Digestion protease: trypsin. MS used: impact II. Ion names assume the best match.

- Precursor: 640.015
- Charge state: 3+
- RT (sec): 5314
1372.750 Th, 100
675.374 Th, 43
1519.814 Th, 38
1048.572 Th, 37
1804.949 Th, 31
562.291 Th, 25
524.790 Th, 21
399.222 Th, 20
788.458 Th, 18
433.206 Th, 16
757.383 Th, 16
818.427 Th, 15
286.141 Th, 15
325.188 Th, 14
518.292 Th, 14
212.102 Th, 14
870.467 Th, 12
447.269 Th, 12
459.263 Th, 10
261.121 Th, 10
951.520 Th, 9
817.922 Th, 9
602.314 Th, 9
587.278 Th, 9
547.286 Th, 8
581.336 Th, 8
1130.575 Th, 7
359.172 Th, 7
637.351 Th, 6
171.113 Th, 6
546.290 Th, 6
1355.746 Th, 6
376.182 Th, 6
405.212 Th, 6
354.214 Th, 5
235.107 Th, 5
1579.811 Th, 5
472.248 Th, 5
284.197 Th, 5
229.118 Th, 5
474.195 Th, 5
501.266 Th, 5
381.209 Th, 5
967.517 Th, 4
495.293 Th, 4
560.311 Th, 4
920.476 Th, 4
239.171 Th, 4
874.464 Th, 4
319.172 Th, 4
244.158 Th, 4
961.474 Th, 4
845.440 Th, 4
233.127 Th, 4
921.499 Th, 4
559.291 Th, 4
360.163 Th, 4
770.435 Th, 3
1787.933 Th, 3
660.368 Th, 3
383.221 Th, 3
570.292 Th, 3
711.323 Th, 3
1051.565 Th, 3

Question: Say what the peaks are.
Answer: {"y4": 447.269, "y5 +D": 562.291, "y6 +I": 675.374, "y7 +L": 788.458, "y8 +Y": 951.520, "y9 +P": 1048.572, "y9++": 524.790, "y10++ +L": 581.336, "y12 +PN": 1372.750, "y13 +F": 1519.814, "y14++ +D": 817.922, "y15++ +L": 874.464, "y16 +G": 1804.949, "b2 +LG": 171.113, "b3 +L": 284.197, "b4 +D": 399.222, "b5 +F": 546.290, "b7 +PN": 757.383, "b8 +L": 870.467, "b9 +P": 967.517, "b10 +Y": 1130.575, "y16-NH3": 1787.933, "b4-H2O": 381.209, "a5": 518.292, "int(PN)": 212.102, "int(LD)": 229.118, "int(PY-CO)": 233.127, "int(PY)": 261.121, "int(GLD)": 286.141, "int(FPN)": 359.172, "int(LDF)": 376.182, "int(GLDF)": 433.206, "int(DFPN)": 474.195, "int(PYLID)": 602.314, "y14++ isotope": 818.427}

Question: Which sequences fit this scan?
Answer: LGLDFPNLPYLIDGSRK (confidence 0.99)

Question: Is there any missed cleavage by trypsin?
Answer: Yes, 1; the enzyme did not cut after R16.

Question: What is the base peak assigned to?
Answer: m/z 1372.750 is identified as y12, representing the last 12 residues (PNLPYLIDGSRK), charge 1+.